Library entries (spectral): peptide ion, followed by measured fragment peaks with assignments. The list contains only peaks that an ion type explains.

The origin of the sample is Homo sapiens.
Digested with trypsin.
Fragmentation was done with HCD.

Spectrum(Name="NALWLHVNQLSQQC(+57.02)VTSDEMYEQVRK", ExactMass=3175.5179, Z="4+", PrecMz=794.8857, msms=[(101.071, 0.25, "immonium Q"), (136.075, 0.15, "immonium Y"), (158.092, 1.00, "a2"), (159.091, 0.17, "immonium W"), (186.086, 0.71, "b2"), (216.097, 0.17, "internal SQ"), (299.170, 0.62, "b3"), (303.211, 0.15, "y2"), (530.339, 0.15, "y4"), (538.782, 0.28, "b9^2+"), (659.380, 0.21, "y5"), (693.318, 0.35, "y11^2+"), (742.851, 0.27, "y12^2+"), (743.353, 0.31, "y12^2+ isotope"), (822.442, 0.29, "y6"), (822.865, 0.49, "y13^2+"), (834.459, 0.16, "b7"), (878.382, 0.35, "y14-NH3^2+"), (886.894, 0.28, "y14^2+"), (942.410, 0.26, "y15-NH3^2+"), (950.923, 0.18, "y15^2+"), (953.483, 0.20, "y7"), (994.442, 0.55, "y16^2+"), (997.818, 0.16, "y24^3+"), (998.149, 0.35, "y24^3+ isotope"), (1076.558, 0.37, "b9"), (1082.531, 0.17, "y8"), (1189.636, 0.16, "b10"), (1284.586, 0.28, "y10"), (1385.621, 0.50, "y11")])
Chance of being right: 99%

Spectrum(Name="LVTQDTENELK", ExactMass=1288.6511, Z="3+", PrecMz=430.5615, msms=[(129.104, 0.26, "y1-H2O"), (130.089, 0.21, "y1-NH3"), (147.115, 0.40, "y1"), (173.132, 0.09, "internal VT-CO"), (185.168, 1.00, "a2"), (201.127, 0.10, "internal VT"), (213.163, 0.62, "b2"), (230.117, 0.38, "internal TQ"), (244.096, 0.32, "internal QD"), (260.201, 0.46, "y2"), (314.213, 0.18, "b3"), (327.135, 0.12, "internal TQD-H2O"), (345.146, 0.40, "internal TQD"), (355.129, 0.14, "internal ENE-H2O"), (357.181, 0.10, "internal NEL"), (371.233, 0.17, "y3-H2O"), (373.141, 0.10, "internal ENE"), (389.245, 0.10, "y3"), (486.264, 0.10, "y4-NH3"), (503.290, 0.64, "y4"), (557.302, 0.10, "b5"), (614.324, 0.26, "y5-H2O"), (632.334, 0.58, "y5"), (733.383, 0.19, "y6"), (830.408, 0.24, "y7-H2O"), (848.412, 0.14, "y7")])
Chance of being right: 99%